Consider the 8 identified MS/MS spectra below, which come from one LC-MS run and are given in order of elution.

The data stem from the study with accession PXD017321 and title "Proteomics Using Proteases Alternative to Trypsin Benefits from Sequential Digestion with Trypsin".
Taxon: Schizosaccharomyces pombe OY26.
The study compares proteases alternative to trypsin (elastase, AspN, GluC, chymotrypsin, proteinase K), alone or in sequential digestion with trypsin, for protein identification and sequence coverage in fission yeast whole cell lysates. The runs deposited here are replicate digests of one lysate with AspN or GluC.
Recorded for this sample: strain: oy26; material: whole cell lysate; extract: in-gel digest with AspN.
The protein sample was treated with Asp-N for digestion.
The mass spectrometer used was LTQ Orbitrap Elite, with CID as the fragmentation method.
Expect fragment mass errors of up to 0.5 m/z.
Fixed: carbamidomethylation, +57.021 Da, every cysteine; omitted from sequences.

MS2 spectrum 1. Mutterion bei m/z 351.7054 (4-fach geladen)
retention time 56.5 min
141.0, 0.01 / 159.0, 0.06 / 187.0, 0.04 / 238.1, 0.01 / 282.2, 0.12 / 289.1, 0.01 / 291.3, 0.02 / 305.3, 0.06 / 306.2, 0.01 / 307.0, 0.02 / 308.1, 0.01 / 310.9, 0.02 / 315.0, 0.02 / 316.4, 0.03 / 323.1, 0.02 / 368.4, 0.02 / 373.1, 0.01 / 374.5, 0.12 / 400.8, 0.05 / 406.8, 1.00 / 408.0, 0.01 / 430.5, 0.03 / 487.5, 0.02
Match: DAPFTKIATGKVR - 0.99
Mods: none; Elemental formula: C63H106N18O18; Theoretical neutral mass: 1402.7932 Da; Protein: Phosphoribosylaminoimidazole-succinocarboxamide synthase (ade7, Q9UUB4); Neutral mass: 1402.792 Da
Labelled peaks: 159.0 is a2 | 187.0 is b2 | 316.4 is y6++ | 374.5 is y10+++ | 406.8 is y11+++ | 430.5 is y12+++

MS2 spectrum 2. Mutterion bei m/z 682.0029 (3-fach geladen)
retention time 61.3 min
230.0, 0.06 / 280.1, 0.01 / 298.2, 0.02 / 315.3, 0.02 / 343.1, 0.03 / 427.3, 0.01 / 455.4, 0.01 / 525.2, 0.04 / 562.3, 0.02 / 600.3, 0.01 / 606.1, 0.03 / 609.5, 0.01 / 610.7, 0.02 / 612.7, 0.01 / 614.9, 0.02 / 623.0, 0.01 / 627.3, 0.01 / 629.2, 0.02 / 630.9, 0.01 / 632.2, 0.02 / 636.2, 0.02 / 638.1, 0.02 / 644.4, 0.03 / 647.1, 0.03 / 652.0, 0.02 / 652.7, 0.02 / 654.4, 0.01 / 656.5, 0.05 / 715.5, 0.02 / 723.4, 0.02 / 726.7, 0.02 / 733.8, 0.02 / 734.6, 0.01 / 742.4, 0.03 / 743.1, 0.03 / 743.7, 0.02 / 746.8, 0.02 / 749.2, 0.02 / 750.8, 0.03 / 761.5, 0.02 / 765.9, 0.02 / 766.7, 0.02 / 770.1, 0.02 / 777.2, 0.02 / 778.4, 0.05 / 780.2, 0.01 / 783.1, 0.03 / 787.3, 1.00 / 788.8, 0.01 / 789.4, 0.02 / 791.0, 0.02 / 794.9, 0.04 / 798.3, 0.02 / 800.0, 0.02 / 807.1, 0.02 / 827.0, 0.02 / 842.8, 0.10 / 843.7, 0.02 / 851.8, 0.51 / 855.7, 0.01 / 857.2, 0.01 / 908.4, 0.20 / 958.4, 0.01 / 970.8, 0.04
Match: DNIEPSEMYRNHLVQKA - 0.90
Mods: none; Elemental formula: C87H138N26O29S; Theoretical neutral mass: 2042.9844 Da; Protein: General negative regulator of transcription subunit 1 (not1, P87112); Neutral mass: 2042.987 Da
Labelled peaks: 230.0 is b2 | 343.1 is b3 | 656.5 is b6 | 787.3 is y13++ | 842.8 is y14-H2O++ or y14-NH3++ | 851.8 is y14++ | 908.4 is y15++

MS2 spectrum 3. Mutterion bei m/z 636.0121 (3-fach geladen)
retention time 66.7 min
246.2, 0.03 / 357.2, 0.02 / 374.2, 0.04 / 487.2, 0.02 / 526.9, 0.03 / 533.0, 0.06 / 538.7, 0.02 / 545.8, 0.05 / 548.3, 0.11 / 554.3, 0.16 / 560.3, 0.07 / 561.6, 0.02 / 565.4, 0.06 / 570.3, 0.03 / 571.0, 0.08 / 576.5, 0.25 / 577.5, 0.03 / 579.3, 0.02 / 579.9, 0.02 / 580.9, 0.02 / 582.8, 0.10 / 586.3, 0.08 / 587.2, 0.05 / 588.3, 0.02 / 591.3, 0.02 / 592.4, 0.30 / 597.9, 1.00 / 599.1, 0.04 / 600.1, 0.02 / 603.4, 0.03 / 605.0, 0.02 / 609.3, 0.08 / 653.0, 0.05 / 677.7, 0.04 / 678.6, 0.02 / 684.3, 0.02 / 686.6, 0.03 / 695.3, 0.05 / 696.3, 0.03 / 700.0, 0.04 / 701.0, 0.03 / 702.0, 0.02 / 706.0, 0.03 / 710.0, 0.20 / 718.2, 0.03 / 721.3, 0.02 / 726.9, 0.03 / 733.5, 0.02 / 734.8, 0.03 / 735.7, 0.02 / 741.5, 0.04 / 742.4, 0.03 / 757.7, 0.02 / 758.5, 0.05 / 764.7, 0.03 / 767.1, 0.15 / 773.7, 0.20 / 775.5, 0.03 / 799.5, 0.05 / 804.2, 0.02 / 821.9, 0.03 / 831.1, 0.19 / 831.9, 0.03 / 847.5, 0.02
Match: DPSLRKM[Oxidation]GTGNVFIKNL - 0.90
Mods: oxidation on M7; Elemental formula: C83H140N24O25S; Theoretical neutral mass: 1905.0142 Da; Protein: Polyadenylate-binding protein, cytoplasmic and nuclear (pab1, P31209); Neutral mass: 1905.014 Da
Labelled peaks: 246.2 is y2 | 374.2 is y3 | 487.2 is y4 | 554.3 is b15+++ | 592.4 is b16+++ | 597.9 is y16+++ | 733.5 is y6 | 767.1 is b14++ | 831.1 is b15++

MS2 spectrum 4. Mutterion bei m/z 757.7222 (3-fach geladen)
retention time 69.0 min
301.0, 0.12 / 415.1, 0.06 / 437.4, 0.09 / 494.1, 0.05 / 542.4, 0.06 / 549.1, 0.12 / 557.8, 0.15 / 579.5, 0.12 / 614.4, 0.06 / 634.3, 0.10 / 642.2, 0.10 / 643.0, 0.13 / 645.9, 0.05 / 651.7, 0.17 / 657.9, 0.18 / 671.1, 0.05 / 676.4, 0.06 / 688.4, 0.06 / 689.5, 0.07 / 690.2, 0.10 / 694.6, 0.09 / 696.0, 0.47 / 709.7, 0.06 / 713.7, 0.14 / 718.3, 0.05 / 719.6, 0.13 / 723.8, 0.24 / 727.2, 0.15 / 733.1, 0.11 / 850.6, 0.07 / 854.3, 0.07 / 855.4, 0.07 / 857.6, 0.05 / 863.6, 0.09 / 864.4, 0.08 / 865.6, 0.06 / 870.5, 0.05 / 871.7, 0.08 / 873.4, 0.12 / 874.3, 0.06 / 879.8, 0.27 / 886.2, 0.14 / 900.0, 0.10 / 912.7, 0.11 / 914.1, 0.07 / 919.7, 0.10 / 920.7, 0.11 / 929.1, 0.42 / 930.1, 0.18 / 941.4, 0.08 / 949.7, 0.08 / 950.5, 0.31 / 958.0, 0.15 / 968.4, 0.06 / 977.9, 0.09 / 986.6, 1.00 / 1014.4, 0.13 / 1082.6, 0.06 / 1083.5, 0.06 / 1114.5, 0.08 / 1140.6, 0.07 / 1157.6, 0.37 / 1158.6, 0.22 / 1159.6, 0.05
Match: DEKTVYHIQPSGRFVVGGPQG - 0.90
Mods: none; Elemental formula: C101H155N29O31; Theoretical neutral mass: 2270.1444 Da; Protein: S-adenosylmethionine synthase (sam1, O60198); Neutral mass: 2270.145 Da
Labelled peaks: 301.0 is y3 | 415.1 is y5 | 437.4 is b7++ | 557.8 is b9++ | 579.5 is y12++ | 657.9 is b18+++ | 690.2 is b19+++ | 718.3 is b6-H2O | 719.6 is y20+++ | 870.5 is b15-H2O++ | 873.4 is b7 | 874.3 is b7 M+1 | 879.8 is b15++ | 929.1 is b16++ | 950.5 is y18++ | 968.4 is b8-H2O | 986.6 is b8 | 1014.4 is y19++ | 1114.5 is b9 | 1140.6 is y12-NH3 | 1157.6 is y12 | 1158.6 is y12 M+1

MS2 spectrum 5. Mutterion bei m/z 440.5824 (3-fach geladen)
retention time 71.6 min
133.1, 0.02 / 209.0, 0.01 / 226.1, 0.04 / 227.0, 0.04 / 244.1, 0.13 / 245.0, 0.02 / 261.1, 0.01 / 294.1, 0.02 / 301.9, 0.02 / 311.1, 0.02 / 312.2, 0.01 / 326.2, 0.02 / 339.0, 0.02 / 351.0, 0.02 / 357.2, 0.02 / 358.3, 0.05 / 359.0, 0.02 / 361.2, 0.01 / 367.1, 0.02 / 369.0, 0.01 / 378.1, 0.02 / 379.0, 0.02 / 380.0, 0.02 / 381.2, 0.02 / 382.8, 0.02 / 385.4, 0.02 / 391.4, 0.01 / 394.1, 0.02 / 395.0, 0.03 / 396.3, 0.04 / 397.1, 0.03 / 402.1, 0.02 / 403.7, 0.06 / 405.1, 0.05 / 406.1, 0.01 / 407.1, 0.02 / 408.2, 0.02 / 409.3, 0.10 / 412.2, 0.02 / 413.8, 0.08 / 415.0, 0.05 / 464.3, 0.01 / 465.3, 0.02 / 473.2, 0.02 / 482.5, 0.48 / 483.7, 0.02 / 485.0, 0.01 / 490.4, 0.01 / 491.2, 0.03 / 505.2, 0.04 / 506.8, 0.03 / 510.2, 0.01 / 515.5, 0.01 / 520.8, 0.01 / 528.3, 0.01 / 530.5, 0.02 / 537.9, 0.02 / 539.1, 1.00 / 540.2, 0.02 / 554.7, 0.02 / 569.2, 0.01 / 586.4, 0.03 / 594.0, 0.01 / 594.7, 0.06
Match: DQITFIRGKIE - 0.99
Mods: none; Elemental formula: C59H98N16O18; Theoretical neutral mass: 1318.7245 Da; Protein: Ribosomal protein arginine N-methyltransferase rmt3 (rmt3, O13648); Neutral mass: 1318.725 Da
Labelled peaks: 226.1 is b2-H2O | 227.0 is b2-NH3 | 244.1 is b2 | 301.9 is y5++ | 357.2 is b3 | 358.3 is y6++ | 482.5 is y8++ | 539.1 is y9++

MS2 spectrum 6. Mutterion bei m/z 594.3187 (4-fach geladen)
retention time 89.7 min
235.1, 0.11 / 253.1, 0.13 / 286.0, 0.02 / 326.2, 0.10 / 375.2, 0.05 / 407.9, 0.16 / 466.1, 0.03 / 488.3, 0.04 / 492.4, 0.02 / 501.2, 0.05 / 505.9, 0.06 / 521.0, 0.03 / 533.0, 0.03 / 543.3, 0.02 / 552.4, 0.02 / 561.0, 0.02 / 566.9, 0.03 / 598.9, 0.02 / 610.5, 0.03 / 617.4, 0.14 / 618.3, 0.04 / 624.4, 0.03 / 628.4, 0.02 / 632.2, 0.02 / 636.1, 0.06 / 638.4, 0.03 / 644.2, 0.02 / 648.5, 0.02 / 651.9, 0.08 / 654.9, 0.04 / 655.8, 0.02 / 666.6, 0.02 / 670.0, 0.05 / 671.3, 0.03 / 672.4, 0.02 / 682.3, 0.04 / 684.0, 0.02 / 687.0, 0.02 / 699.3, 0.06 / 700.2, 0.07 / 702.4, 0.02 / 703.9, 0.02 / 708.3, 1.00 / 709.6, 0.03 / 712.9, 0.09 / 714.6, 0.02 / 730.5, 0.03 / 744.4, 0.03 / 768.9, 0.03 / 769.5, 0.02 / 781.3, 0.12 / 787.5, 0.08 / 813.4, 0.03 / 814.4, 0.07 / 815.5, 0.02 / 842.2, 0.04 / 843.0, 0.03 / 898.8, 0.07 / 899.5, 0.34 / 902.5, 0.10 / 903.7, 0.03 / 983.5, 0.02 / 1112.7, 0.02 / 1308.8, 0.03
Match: DERKAVDPVWKVPYLPLDPH - 0.99
Mods: none; Elemental formula: C111H168N28O30; Theoretical neutral mass: 2373.2481 Da; Protein: 2-isopropylmalate synthase (leu3, O59736); Neutral mass: 2373.246 Da
Labelled peaks: 235.1 is y2-H2O | 253.1 is y2 | 407.9 is b7++ | 598.9 is b10++ | 699.3 is b6 | 708.3 is b18+++ | 781.3 is y13++ | 814.4 is b7 | 815.5 is b7 M+1 | 899.5 is b15++

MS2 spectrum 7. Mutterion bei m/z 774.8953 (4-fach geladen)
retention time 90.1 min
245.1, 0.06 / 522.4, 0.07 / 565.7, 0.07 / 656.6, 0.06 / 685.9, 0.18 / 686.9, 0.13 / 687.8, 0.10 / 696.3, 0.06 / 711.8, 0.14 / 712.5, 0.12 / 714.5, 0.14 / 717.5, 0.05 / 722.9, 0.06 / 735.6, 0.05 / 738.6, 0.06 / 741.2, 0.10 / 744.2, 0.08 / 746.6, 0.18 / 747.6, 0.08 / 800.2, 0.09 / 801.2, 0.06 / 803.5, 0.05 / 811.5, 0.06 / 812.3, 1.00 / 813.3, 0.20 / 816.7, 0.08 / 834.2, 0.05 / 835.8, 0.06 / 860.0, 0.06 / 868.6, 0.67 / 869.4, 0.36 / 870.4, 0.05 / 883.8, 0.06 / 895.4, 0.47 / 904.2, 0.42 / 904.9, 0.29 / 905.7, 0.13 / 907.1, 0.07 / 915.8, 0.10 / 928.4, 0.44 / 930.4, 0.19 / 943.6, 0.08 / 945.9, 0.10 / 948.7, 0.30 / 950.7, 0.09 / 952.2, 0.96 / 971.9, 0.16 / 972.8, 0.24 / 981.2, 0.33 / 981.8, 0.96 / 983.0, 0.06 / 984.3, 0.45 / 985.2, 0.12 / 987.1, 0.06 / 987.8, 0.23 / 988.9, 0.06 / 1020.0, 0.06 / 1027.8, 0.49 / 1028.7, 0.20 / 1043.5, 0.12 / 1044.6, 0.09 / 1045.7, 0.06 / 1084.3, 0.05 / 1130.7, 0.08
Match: DEAVARGCALSCAILSPVFRVREFHVH - 0.90
Mods: only the fixed ones; Elemental formula: C135H214N42O38S2; Theoretical neutral mass: 3095.5546 Da; Protein: Heat shock protein homolog pss1 (pss1, O59838); Neutral mass: 3095.552 Da
Labelled peaks: 245.1 is b2 | 565.7 is b11++ | 711.8 is y11++ | 800.2 is y20+++ | 812.3 is y13++ | 868.6 is y14++ | 904.2 is y15++ | 930.4 is b9 | 981.2 is b26+++ | 984.3 is y16++ | 1027.8 is y17++ | 1043.5 is b10 | 1044.6 is b10 M+1 | 1084.3 is y18++ | 1130.7 is b11

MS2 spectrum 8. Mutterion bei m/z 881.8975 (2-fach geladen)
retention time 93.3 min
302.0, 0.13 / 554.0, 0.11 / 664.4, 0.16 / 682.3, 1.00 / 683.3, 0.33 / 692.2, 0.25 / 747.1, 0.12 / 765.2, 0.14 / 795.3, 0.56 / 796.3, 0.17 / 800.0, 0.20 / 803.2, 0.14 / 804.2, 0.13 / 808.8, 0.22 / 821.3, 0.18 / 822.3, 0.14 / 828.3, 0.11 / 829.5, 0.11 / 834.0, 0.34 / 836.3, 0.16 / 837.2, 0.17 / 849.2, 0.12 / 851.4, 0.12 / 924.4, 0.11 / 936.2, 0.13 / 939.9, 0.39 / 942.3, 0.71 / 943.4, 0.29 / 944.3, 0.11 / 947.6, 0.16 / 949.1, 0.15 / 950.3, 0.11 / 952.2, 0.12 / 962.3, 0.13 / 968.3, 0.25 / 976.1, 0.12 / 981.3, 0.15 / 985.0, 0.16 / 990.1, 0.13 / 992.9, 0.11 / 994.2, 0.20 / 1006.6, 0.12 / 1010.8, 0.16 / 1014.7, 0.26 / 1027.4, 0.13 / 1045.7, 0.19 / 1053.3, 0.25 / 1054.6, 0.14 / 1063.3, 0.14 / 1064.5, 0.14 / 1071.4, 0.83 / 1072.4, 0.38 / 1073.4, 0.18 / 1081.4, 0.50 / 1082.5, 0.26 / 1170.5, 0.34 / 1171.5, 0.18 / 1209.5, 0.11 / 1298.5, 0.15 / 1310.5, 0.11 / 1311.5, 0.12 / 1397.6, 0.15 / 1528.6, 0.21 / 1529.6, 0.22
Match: DEGYQVEFLKTSMSE - 0.99
Mods: none; Elemental formula: C76H115N17O29S; Theoretical neutral mass: 1761.7767 Da; Protein: Putative D-3-phosphoglycerate dehydrogenase (SPCC364.07, P87228); Neutral mass: 1761.780 Da
Labelled peaks: 302.0 is b3 | 554.0 is y5 | 682.3 is y6 | 683.3 is y6 M+1 | 692.2 is b6 | 795.3 is y7 | 796.3 is y7 M+1 | 803.2 is b7-H2O | 821.3 is b7 | 924.4 is y8-H2O | 942.3 is y8 | 943.4 is y8 M+1 | 968.3 is b8 | 1063.3 is b9-H2O | 1071.4 is y9 | 1072.4 is y9 M+1 | 1081.4 is b9 | 1082.5 is b9 M+1 | 1170.5 is y10 | 1171.5 is y10 M+1 | 1209.5 is b10 | 1298.5 is y11 | 1310.5 is b11 | 1397.6 is b12 | 1528.6 is b13 | 1529.6 is b13 M+1